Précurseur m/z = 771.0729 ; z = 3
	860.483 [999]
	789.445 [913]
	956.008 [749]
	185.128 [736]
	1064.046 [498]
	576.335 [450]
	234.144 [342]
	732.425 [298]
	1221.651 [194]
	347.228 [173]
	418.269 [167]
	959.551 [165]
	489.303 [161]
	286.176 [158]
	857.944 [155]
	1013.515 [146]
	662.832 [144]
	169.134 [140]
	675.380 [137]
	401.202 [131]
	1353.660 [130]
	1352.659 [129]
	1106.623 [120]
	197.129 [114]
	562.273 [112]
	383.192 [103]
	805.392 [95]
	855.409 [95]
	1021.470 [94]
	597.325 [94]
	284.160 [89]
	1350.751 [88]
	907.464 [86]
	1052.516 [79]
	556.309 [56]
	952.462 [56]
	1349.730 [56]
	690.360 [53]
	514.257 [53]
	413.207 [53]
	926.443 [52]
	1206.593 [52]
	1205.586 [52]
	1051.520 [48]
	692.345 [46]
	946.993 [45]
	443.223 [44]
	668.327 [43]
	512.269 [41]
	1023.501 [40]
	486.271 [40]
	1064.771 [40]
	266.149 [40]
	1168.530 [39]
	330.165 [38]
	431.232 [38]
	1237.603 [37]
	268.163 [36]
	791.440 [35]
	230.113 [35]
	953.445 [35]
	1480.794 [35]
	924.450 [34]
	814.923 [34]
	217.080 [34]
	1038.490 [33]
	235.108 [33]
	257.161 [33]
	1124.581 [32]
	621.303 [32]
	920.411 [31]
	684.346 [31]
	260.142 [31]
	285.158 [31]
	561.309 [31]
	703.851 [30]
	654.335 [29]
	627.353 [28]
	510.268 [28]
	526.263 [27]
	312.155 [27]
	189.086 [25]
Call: AITDPVSFMKDFVAGGVSAAISK - firm
Calculated mass: 2310.1930 Da; Mass error: +1.7 ppm; Backbone bonds with an ion: 18 of 22; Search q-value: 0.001; Protein's organism: Nezara viridula; Termini: one end was not made by the enzyme
Peak identities: {"234.144": "y2", "347.228": "y3", "418.269": "y4", "489.303": "y5", "576.335": "y6", "732.425": "y8", "789.445": "y9", "860.483": "y10", "959.551": "y11", "1106.623": "y12", "1221.651": "y13", "1349.730": "y14", "675.380": "y14++", "1480.794": "y15", "857.944": "y17++", "956.008": "y19++", "1013.515": "y20++", "1064.046": "y21++", "185.128": "b2", "286.176": "b3", "401.202": "b4", "597.325": "b6", "684.346": "b7", "1205.586": "b11", "1352.659": "b12", "946.993": "y19-H2O++", "268.163": "b3-H2O", "383.192": "b4-H2O", "668.327": "b12-NH3++", "169.134": "int. PV-CO", "189.086": "int. TD-CO", "197.129": "int. PV", "217.080": "int. TD", "230.113": "int. SAA", "235.108": "int. SF", "260.142": "int. MK", "266.149": "int. PVS-H2O", "284.160": "int. PVS", "285.158": "int. VAGG", "312.155": "int. DPV", "330.165": "int. ITD", "562.273": "int. PVSFM", "690.360": "int. PVSFMK", "1206.593": "b11 isotope", "1353.660": "b12 isotope"}

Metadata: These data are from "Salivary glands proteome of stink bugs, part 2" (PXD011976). Sample origin: Nezara viridula. Recorded for this sample: material: salivary glands; sex and stage: mature female; extract: soluble protein extract, trypsin digest. The proteins had been digested by trypsin. Acquisition was done on Q Exactive Plus.